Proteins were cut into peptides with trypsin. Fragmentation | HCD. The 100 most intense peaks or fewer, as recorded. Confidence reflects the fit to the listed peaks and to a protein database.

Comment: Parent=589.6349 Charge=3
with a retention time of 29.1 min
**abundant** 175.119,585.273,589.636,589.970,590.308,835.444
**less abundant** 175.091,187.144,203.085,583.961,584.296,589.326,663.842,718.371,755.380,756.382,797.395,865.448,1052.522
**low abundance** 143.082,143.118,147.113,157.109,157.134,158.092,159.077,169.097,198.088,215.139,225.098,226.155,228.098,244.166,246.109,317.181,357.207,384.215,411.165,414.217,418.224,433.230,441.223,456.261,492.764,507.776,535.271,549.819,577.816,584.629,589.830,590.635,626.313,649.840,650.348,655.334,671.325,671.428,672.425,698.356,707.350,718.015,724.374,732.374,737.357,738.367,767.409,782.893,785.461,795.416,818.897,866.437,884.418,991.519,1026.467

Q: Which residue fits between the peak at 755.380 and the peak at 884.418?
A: The gap is 129.038, which matches glutamate (E), residue mass 129.043.

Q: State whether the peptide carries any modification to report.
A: No, none.

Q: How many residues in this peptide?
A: 16 amino acid residues.

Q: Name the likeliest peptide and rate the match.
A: LARDREAAEGLGSHER (0.99)

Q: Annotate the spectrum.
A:
175.119,y1
441.223,y3
585.273,y5
698.356,y6
755.380,y7
884.418,y8
456.261,b4
535.271,b10++
663.842,b13++
732.374,b14++
157.109,y1-H2O
158.092,y1-NH3
737.357,y7-H2O
782.893,y14-H2O++
818.897,y15-NH3++
724.374,b6-NH3
795.416,b7-NH3
865.448,b8-H2O
866.437,b8-NH3
433.230,b8-H2O++
1052.522,b10-NH3
655.334,b13-NH3++
157.134,a2
583.961,prec-NH3+++
589.636,prec+++
143.082,int(AA)
225.098,int(SH)
411.165,int(GSHE)
584.296,prec-NH3+++ isotope
584.629,prec-NH3+++ 2nd isotope
589.970,prec+++ isotope
590.308,prec+++ 2nd isotope
738.367,y7-H2O isotope
756.382,y7 isotope

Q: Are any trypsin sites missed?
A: After R3 and R5; 2 in total.